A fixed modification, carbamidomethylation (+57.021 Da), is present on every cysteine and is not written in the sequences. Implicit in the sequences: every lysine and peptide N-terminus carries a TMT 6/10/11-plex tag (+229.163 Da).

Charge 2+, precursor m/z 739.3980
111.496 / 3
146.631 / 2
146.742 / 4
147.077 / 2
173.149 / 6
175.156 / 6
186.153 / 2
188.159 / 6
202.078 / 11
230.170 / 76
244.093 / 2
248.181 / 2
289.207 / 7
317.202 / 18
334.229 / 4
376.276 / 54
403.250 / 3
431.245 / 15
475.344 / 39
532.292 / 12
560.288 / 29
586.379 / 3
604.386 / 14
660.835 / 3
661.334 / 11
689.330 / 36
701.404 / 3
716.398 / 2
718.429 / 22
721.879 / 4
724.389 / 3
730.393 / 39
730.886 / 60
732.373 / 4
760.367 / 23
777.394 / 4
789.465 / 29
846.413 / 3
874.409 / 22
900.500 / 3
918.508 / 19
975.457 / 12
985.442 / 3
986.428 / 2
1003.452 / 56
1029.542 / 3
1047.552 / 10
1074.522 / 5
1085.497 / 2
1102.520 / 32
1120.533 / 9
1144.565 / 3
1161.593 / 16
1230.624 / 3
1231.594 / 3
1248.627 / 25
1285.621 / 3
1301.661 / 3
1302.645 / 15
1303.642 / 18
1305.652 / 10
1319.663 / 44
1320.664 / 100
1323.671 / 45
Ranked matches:
#1 SNEEANEVK 0.99
Mods: only the fixed ones
Formula: C56[13C]8H106N14[15N]2O23
Mass error: -0.8 ppm
Bond coverage: 8 of 8
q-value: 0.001
Measured neutral mass: 1476.781 Da
Fragment annotation: 230.17 = cleaved tag, 244.09 = internal-NE, 289.21 = a1, 317.20 = b1, 376.28 = y1, 403.25 = a2, 431.25 = b2, 475.34 = y2, 532.29 = a3, 560.29 = b3, 586.38 = y3-H2O, 604.39 = y3, 661.33 = a4, 689.33 = b4, 701.40 = y4-NH3, 718.43 = y4, 730.39 = prec-H2O^2+, 730.89 = prec-NH3^2+, 732.37 = a5, 760.37 = b5, 789.47 = y5, 846.41 = a6, 874.41 = b6, 900.50 = y6-H2O, 918.51 = y6, 975.46 = a7, 985.44 = b7-H2O, 986.43 = b7-NH3, 1003.45 = b7, 1029.54 = y7-H2O, 1047.55 = y7, 1074.52 = a8, 1085.50 = b8-NH3, 1102.52 = b8, 1144.57 = y8-NH3, 1161.59 = y8

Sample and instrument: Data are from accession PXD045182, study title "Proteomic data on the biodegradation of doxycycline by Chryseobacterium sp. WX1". Sample origin: Chryseobacterium sp. P567. Sample conditions: strain: WX1; material: cells; time: 24 h; medium: doxycycline degradation medium. Digestion enzyme: trypsin. Setup: Orbitrap Exploris 480, HCD.